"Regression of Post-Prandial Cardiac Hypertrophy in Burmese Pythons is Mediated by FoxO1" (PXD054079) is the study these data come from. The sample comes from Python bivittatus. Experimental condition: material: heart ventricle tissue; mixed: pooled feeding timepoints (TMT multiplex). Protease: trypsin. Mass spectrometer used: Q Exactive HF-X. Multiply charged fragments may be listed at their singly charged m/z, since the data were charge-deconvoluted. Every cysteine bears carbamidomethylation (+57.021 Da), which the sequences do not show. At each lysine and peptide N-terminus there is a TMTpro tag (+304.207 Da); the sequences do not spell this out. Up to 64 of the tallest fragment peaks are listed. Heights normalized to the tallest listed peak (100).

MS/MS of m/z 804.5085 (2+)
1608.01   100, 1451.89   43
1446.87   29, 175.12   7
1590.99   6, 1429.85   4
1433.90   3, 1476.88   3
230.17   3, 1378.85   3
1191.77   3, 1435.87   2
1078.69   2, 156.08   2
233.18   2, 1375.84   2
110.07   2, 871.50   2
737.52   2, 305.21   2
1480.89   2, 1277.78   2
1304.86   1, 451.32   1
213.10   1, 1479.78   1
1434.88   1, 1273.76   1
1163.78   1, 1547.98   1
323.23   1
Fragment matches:
1608.01  parent
175.12  y1
1433.90  b7
1191.77  b5
1078.69  b4
871.50  y7
737.52  b1
305.21  cleaved tag
1304.86  b6
1163.78  a5
Match: KVQNILER - 0.75 / KLNNLLER - 0.15
Observed mass: 1607.002 Da